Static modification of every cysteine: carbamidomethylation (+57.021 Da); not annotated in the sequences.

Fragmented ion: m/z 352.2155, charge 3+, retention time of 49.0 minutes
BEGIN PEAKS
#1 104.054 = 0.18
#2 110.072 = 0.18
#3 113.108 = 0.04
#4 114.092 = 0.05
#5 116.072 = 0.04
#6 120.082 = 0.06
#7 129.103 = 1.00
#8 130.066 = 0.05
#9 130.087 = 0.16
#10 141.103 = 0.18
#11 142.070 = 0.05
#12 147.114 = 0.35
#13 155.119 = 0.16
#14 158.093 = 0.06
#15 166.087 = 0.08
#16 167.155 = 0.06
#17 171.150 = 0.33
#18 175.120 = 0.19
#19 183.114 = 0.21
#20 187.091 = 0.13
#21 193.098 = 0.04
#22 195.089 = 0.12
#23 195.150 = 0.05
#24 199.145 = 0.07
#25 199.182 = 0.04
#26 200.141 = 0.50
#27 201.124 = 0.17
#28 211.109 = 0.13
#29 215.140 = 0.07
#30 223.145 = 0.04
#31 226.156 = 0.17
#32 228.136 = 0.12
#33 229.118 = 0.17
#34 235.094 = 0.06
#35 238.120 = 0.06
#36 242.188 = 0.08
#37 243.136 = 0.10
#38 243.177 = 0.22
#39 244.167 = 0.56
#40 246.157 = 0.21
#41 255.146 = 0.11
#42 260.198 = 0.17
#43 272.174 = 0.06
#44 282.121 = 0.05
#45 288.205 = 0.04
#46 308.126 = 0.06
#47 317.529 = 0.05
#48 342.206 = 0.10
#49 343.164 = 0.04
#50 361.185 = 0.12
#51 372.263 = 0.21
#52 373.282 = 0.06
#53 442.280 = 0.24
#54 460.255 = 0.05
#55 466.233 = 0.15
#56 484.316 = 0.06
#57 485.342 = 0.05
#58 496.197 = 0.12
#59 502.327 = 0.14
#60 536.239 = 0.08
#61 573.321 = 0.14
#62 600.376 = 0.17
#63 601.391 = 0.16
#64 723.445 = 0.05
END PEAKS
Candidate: NINLDIKPK - 0.99
Molecular formula: C47H83N13O14
Theoretical neutral mass: 1053.6182 Da
Intensity explained: 41%
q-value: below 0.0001
From protein: ATP-binding cassette glutathione S-conjugate transporter (YCF1, A0A1D8PR42)
Protein's organism: Candida albicans
Order taken from the database: N1-I2, N3-L4
Peaks accounted for: 129.103 (y1-18); 130.087 (y1-17); 147.114 (y1); 200.141 (a2); 211.109 (b2-17); 226.156 (y2-18); 228.136 (b2); 243.177 (y4(2+)); 244.167 (y2); 342.206 (LDI internal); 343.164 (NLD internal); 372.263 (y3); 600.376 (y5)

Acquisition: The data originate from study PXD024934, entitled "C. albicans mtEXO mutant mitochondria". Sample: Candida albicans. Protease used: trypsin. Peptides were fragmented with HCD and the spectra were recorded on LTQ Orbitrap Elite.